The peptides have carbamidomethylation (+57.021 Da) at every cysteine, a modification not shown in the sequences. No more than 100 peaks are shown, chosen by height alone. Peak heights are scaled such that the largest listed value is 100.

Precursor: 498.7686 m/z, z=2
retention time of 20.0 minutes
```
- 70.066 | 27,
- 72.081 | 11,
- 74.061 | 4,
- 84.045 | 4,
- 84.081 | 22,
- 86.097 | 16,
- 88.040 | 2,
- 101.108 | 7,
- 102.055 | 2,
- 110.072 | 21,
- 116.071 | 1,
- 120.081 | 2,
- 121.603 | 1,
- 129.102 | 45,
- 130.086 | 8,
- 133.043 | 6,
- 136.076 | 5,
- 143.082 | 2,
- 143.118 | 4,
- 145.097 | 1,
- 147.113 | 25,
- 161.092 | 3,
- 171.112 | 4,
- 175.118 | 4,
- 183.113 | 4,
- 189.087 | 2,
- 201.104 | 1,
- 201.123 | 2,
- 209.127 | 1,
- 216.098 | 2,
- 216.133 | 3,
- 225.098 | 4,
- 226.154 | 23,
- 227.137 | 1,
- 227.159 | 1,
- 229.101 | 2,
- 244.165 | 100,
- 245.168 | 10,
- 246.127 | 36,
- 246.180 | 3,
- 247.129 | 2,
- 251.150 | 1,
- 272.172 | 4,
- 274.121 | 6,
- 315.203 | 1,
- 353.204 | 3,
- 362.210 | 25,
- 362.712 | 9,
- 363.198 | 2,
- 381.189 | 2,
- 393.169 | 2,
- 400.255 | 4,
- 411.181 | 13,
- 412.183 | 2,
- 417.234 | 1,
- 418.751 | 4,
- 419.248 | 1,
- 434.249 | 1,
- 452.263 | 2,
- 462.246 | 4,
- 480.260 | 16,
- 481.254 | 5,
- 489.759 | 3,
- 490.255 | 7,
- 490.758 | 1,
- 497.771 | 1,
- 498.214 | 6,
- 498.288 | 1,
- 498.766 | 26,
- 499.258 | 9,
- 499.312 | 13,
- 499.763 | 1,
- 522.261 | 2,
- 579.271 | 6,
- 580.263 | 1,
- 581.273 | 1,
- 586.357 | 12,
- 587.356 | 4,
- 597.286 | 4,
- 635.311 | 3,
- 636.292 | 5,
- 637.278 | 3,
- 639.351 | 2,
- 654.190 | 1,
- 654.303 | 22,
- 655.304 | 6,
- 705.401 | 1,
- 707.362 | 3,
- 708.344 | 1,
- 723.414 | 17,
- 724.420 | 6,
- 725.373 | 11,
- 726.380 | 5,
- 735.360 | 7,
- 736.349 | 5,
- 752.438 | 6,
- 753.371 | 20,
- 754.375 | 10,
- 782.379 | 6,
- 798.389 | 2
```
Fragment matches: y1 +K 147.11, y2 +P 244.17, y4 +GV 400.26, y6 +SV 586.36, y7 +H 723.41, y7²⁺ 362.21, y8²⁺ +L 418.75, b2 +CL 274.12, b3 +H 411.18, b5 +SV 597.29, b6 +G 654.30, b7 +V 753.37, y1-H2O 129.10, y1-NH3 130.09, y2-H2O 226.15, y2-NH3 227.14, y7-H2O 705.40, y7-H2O²⁺ 353.20, b3-H2O 393.17, b5-H2O 579.27, b6-H2O 636.29, b7-H2O 735.36, a1 133.04, a2 246.13, a7 725.37, precursor-H2O²⁺ 489.76, precursor-NH3²⁺ 490.26, precursor²⁺ 498.77, internal-HS 225.10, internal-LH 251.15, internal-HSVG 381.19, immonium P 70.07, immonium V 72.08, immonium K-NH3 84.08, immonium L/I 86.10, immonium K 101.11, immonium H 110.07, y2-H2O+i 227.16, y2+i 245.17, a2+i 247.13, y7²⁺+i 362.71, b3+i 412.18, precursor-NH3²⁺+i 490.76, y6+i 587.36, b6+i 655.30, y7+i 724.42, a7+i 726.38, b7+i 754.38
Rank 1: CLHSVGVPK - almost certain, 99%
Modifications: only the fixed ones; Chemical formula: C43H73N13O12S; Precursor error: +0.4 ppm; Matched intensity: 79%; Backbone bonds with an ion: 7 of 8; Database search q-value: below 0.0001; Protein's organism: Nasonia vitripennis; Residues whose order the peaks leave open: S4-V5

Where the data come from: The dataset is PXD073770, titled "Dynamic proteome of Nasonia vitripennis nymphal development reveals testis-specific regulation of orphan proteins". Species sampled: Nasonia vitripennis. For digestion, trypsin was used. Acquired on Q Exactive HF.